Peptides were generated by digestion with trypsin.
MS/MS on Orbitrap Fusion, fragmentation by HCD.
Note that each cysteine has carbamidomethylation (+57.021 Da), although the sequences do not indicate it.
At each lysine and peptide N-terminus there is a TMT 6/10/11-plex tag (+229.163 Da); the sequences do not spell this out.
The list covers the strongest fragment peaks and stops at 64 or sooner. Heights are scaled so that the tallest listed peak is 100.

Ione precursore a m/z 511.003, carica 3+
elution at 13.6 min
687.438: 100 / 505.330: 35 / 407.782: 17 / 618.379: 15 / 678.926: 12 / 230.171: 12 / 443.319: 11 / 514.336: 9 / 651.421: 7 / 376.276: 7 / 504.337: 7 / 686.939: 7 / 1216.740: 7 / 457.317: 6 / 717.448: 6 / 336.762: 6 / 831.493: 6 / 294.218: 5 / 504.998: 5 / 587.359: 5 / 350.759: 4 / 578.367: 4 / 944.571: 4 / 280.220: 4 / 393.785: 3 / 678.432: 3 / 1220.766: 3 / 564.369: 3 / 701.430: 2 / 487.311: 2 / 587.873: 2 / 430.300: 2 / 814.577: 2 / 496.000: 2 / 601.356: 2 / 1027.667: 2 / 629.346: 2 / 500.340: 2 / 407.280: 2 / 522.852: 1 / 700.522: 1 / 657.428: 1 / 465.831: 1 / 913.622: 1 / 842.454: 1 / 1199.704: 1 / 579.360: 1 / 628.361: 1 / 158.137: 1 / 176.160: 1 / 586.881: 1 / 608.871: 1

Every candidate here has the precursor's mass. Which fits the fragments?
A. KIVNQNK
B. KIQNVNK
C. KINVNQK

The answer is C, KINVNQK. Match counts for b and y ions: 10 for A, 7 for B and 15 for C.

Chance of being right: 0.99
Identified fragments: 230.171 [tag ion], 294.218 [b1(2+)], 350.759 [b2(2+)], 376.276 [y1], 407.782 [b3(2+)], 457.317 [b4(2+)], 487.311 [y2-NH3], 504.337 [y2], 504.998 [prec-H2O(3+)], 505.330 [prec-NH3(3+)], 514.336 [b5(2+)], 578.367 [b6(2+)], 601.356 [y3-NH3], 618.379 [y3], 700.522 [b2], 717.448 [y4], 831.493 [y5], 913.622 [b4], 944.571 [y6], 1027.667 [b5]